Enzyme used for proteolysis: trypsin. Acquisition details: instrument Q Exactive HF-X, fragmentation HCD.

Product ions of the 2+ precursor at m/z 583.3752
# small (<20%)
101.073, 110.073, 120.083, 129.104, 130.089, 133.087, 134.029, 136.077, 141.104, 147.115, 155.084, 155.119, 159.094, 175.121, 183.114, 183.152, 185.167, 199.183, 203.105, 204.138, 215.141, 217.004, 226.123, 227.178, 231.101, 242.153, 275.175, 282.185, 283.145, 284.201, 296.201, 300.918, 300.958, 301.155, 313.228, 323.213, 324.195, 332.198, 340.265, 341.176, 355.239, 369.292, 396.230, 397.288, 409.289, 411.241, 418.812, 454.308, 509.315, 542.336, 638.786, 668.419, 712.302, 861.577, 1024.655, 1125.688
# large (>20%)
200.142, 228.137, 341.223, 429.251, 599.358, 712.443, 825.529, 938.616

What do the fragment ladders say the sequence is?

For the precursor at m/z 583.3752 in charge state 2+, the neutral mass is 1164.736 Da.

y ions read from the C-terminal end; the starting point is water plus a proton (19.018):
y1 147.115: +128.097 = K
y2 204.138: +57.023 = G
y3 275.175: +71.037 = A
y4 332.198: +57.023 = G
y5 429.251: +97.053 = P
y6 542.336: +113.085 = L/I
y7 599.358: +57.022 = G
y8 712.443: +113.085 = L/I
y9 825.529: +113.086 = L/I
y10 938.616: +113.087 = L/I
From the last y ion to the whole peptide (MH+): 227.13 = a gap (could be A + R, or L/I + N, or Q + V, in either order)

Reading from the N-terminal end, the b series starts at a proton (1.007):
b2 228.137: +227.130 = a gap (could be A + R, or L/I + N, or Q + V, in either order)
b3 341.223: +113.086 = L/I
b4 454.308: +113.085 = L/I

That gives [gap 227.130]LLLGLPGAGK; these steps do not settle the rest. Any L could be I.

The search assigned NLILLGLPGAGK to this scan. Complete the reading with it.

- NL: calculated 227.127, observed 227.130
The whole peptide comes to 1164.723 Da, against 1164.736 measured.

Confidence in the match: almost certain, 99%
Ion assignments:
147.115  y1
204.138  y2
275.175  y3
332.198  y4
429.251  y5
542.336  y6
599.358  y7
712.443  y8
825.529  y9
938.616  y10
228.137  b2
341.223  b3
454.308  b4
129.104  y1-H2O
130.089  y1-NH3
323.213  b3-H2O
324.195  b3-NH3
200.142  a2
313.228  a3
155.084  PG internal
199.183  LI-CO internal
226.123  PGA internal
227.178  LI internal
283.145  PGAG internal
284.201  LLG internal
340.265  LIL internal
397.288  ILLG internal